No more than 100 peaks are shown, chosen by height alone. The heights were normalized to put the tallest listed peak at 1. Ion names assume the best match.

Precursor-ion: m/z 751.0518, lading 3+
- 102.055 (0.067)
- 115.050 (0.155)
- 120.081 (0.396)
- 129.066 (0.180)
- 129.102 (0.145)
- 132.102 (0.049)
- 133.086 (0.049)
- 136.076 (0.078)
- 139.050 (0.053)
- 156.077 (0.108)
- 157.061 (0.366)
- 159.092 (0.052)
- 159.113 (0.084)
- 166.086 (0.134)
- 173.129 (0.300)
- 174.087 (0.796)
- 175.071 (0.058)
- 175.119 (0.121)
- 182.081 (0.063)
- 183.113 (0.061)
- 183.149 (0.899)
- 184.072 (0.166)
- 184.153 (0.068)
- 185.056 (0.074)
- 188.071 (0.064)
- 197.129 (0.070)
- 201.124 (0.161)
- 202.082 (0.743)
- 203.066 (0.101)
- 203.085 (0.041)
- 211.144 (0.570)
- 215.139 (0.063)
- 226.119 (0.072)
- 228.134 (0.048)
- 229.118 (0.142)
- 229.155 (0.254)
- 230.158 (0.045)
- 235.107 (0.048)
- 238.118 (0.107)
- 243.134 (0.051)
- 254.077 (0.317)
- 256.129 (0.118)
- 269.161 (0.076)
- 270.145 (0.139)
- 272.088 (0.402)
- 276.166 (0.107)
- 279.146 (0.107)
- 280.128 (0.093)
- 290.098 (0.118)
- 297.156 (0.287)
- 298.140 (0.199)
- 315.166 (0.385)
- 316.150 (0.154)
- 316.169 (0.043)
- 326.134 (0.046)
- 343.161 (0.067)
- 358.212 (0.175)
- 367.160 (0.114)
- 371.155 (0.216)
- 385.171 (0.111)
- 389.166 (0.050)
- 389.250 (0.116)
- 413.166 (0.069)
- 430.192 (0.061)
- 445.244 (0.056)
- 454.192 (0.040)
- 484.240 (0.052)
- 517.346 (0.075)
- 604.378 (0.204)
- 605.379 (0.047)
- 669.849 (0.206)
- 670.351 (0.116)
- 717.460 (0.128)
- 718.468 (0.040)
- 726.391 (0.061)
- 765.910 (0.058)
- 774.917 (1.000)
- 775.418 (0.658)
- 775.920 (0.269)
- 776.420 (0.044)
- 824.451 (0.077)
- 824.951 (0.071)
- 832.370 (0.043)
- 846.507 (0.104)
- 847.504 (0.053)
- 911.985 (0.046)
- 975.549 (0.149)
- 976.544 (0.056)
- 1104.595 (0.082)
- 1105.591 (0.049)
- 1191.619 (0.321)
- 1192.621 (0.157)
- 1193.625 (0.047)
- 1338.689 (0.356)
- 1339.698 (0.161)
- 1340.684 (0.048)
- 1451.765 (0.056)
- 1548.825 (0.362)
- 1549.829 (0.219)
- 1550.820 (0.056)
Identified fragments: imm(E) at 102.055, imm(F) at 120.081, SS-18 internal at 157.061, SL-28 internal at 173.129, a2 at 174.087, SS internal at 175.071, y1 at 175.119, SL-18 internal at 183.113, PI-28 internal at 183.149, b2-18 at 184.072, PI-28 internal 13C at 184.153, b2-17 at 185.056, VP internal at 197.129, SL internal at 201.124, b2 at 202.082, DS internal at 203.066, b2 13C at 203.085, PI internal at 211.144, IT internal at 215.139, LD internal at 229.118, FS internal at 235.107, EI internal at 243.134, DSS-18 internal at 272.088, y2 at 276.166, DSS internal at 290.098, b3-18 at 297.156, b3-17 at 298.140, b3 at 315.166, SLD internal at 316.150, b3 13C at 316.169, PIF internal at 358.212, DSSV internal at 389.166, y3 at 389.250, b4-17 at 413.166, b4 at 430.192, PIFS internal at 445.244, y4 at 517.346, y5 at 604.378, y5 13C at 605.379, y11^2+ at 669.849, y11^2+ 13C at 670.351, y6 at 717.460, y6 13C at 718.468, y12^2+ at 726.391, y13-18^2+ at 765.910, y13^2+ at 774.917, y13^2+ 13C at 775.418, y13^2+ 13C2 at 775.920, y13^2+ 13C3 at 776.420, y14^2+ at 824.451, y14^2+ 13C at 824.951, y7 at 846.507, y7 13C at 847.504, y8 at 975.549, y8 13C at 976.544, y9 at 1104.595, y9 13C at 1105.591, y10 at 1191.619, y10 13C at 1192.621, y10 13C2 at 1193.625, y11 at 1338.689, y11 13C at 1339.698, y12 at 1451.765, y13 at 1548.825, y13 13C at 1549.829, y13 13C2 at 1550.820
Leading candidate: NSLDSSVPIFSEEEISKITR
Confidence: secure, 99%
Modified residues: none | Elemental formula: C97H159N25O36 | Theoretical neutral mass: 2250.1380 Da | Mass error: -1.9 ppm | Bonds covered: 17 of 19 | Observed mass: 2250.134 Da

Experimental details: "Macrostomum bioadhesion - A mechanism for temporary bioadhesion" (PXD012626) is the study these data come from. The sample under study is from Macrostomum lignano. Sample conditions: strain: DV1; material: adhesive footprints. Enzymatic digestion was performed using chymotrypsin. The fragmentation method was HCD, and the measurements were made on Q Exactive.